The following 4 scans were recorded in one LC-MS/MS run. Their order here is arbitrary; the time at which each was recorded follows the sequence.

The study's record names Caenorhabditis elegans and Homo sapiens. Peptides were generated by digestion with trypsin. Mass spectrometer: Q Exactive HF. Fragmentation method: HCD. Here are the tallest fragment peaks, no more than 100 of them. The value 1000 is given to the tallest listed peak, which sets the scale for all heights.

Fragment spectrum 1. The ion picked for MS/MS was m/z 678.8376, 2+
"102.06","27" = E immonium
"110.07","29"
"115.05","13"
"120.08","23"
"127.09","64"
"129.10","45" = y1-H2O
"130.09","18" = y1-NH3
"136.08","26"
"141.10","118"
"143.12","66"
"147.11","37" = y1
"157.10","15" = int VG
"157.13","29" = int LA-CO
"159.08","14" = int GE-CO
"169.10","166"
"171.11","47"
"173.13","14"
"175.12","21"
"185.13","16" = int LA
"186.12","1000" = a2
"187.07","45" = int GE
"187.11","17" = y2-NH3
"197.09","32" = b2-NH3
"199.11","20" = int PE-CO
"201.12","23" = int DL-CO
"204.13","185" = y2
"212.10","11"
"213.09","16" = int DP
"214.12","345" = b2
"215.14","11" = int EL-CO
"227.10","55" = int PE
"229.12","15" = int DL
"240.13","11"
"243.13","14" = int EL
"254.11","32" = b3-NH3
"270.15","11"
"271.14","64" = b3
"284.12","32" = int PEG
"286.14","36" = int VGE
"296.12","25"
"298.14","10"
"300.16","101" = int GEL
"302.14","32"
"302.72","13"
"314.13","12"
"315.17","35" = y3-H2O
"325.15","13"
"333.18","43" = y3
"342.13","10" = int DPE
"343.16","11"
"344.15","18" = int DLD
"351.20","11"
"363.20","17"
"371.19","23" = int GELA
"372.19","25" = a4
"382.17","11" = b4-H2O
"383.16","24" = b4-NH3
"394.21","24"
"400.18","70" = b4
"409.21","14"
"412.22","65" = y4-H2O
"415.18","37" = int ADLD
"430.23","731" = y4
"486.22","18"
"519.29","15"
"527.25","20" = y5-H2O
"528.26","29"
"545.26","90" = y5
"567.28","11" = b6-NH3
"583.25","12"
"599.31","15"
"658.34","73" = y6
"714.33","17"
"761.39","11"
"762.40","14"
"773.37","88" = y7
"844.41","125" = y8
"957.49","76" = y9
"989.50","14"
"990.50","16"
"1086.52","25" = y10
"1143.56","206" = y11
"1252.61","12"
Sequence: NVGELADLDPEGK (high)
Recorded at 96.5 min

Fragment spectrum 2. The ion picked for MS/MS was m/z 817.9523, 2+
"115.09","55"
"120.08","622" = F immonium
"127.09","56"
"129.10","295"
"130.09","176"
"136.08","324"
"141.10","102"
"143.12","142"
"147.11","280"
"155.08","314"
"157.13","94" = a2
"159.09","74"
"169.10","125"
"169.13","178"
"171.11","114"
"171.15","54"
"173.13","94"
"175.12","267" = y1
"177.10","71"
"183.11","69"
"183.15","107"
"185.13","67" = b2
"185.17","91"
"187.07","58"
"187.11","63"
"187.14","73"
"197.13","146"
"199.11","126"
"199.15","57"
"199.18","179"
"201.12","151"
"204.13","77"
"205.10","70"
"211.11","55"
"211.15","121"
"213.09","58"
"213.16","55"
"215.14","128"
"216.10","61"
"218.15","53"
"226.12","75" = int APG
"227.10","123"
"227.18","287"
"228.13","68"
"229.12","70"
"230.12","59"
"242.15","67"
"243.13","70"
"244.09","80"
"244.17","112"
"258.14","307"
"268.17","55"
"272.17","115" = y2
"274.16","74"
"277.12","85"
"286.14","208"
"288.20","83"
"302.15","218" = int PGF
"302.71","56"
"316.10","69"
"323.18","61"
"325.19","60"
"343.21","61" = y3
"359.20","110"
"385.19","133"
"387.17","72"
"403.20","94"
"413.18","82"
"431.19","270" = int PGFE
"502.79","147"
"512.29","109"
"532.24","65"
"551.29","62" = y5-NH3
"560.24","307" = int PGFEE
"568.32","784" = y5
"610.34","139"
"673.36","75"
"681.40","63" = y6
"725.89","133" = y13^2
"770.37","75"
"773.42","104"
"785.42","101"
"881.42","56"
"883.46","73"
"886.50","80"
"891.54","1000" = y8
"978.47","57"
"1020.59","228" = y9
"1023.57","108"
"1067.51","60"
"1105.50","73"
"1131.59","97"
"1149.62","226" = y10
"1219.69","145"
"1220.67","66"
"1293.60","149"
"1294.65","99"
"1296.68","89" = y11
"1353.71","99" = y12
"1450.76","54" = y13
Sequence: IAPGFEEPLIPQAPR (high)
Recorded at 131.0 min

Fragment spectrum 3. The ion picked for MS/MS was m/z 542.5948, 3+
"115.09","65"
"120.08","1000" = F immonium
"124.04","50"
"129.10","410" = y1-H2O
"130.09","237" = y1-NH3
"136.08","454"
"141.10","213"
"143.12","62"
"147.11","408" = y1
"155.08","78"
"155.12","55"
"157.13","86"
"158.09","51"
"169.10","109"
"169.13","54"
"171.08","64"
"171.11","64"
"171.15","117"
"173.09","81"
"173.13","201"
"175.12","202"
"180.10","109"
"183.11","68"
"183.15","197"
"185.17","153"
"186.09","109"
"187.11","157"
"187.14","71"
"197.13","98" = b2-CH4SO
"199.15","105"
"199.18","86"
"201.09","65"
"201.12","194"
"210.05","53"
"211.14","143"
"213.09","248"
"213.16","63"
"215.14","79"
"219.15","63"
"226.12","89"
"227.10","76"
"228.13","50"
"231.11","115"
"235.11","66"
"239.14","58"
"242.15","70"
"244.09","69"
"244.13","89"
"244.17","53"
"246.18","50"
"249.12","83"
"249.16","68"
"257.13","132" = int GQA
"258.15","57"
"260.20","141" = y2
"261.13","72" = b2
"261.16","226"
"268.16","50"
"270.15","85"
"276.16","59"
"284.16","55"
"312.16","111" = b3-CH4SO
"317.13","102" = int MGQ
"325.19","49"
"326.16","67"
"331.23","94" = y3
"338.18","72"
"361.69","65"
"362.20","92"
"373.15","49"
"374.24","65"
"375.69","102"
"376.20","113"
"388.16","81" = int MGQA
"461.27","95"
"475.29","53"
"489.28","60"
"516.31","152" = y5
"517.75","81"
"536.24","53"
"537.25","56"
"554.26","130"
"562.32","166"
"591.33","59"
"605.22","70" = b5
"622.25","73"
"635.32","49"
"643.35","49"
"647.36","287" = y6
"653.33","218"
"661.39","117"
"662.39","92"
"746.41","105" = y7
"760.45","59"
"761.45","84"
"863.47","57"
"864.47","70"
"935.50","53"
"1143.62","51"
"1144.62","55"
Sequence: LM[Oxidation]DNDQFVMGQALK (high)
Recorded at 104.1 min

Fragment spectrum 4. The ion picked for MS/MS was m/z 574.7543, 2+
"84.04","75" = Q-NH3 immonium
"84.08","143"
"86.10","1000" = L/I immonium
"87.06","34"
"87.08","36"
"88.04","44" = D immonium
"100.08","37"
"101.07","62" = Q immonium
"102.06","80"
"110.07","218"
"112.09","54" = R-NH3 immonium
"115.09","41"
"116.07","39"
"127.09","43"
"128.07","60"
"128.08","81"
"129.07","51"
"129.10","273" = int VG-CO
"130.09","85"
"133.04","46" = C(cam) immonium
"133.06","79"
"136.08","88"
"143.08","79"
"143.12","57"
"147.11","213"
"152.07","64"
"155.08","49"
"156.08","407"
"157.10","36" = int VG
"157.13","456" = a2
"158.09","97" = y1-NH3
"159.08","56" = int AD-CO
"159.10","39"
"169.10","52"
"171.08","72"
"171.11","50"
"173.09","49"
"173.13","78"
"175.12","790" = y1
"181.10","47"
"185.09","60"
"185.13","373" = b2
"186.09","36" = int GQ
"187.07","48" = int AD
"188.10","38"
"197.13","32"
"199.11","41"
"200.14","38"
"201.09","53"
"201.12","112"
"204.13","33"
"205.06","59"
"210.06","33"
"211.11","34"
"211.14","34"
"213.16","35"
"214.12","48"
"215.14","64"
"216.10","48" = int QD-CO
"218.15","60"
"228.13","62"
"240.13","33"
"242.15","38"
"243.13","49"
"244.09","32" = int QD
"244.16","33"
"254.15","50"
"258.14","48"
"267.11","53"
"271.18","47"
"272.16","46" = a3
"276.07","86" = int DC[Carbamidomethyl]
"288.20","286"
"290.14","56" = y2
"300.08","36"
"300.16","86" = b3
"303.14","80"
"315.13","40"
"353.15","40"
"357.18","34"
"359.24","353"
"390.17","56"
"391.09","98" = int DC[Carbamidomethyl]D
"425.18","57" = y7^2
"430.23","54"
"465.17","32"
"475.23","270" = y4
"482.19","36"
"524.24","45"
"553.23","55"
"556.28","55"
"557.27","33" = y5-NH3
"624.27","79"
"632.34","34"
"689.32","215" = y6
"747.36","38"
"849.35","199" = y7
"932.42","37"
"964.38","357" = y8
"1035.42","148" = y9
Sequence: LADC[Carbamidomethyl]DVGQDR (high)
Recorded at 29.4 min